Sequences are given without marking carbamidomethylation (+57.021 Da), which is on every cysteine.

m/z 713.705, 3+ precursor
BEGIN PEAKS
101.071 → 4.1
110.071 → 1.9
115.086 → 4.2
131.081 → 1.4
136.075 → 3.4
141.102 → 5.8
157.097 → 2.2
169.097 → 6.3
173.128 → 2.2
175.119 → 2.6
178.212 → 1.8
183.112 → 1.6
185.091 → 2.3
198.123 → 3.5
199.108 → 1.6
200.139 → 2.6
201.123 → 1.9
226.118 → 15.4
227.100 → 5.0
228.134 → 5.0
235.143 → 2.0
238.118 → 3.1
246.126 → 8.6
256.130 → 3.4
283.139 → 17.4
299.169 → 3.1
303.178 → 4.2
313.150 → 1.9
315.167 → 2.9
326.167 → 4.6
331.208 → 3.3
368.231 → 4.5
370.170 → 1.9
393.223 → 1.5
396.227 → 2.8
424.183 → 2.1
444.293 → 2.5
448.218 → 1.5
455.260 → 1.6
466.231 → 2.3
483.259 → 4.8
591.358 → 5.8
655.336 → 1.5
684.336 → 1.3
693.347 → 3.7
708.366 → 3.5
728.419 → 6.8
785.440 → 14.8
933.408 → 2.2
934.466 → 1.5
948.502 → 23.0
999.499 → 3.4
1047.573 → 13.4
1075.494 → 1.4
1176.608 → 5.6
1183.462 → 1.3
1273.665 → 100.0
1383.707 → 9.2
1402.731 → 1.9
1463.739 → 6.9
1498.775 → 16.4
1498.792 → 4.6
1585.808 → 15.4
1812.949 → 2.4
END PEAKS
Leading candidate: ASPANLSPQPEVYGHFLGVR (confidence 0.98)
Modifications: none | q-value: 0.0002 | Measured neutral mass: 2138.093 Da
Fragment matches: y1 at 175.119, y3 at 331.208, y4 at 444.293, y5 at 591.358, y6 at 728.419, y7 at 785.440, y7++ at 393.223, y8 at 948.502, y9 at 1047.573, y10 at 1176.608, y11 at 1273.665, y13 at 1498.775, y14 at 1585.808, y16 at 1812.949, b3 at 256.130, y12-H2O at 1383.707, b3-H2O at 238.118, b5-NH3 at 424.183, b11-NH3 at 1075.494, a2 at 131.081, a3 at 228.134, internal PA-CO at 141.102, internal GV at 157.097, internal PA at 169.097, internal LS-CO at 173.128, internal LS-H2O at 183.112, internal SP at 185.091, internal PQ-CO at 198.123, internal PE-CO at 199.108, internal LS at 201.123, internal PQ at 226.118, internal PE at 227.100, internal PAN at 283.139, internal ANL at 299.169, internal SPQ at 313.150, internal NLS at 315.167, internal SPAN at 370.170, internal PANLS at 483.259, imm(Q) at 101.071, imm(H) at 110.071, imm(Y) at 136.075

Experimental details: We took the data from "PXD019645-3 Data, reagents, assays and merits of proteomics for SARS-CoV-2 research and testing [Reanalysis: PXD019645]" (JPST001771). The sample: material: cells. Cleaved with trypsin. Recorded on Orbitrap Fusion Lumos.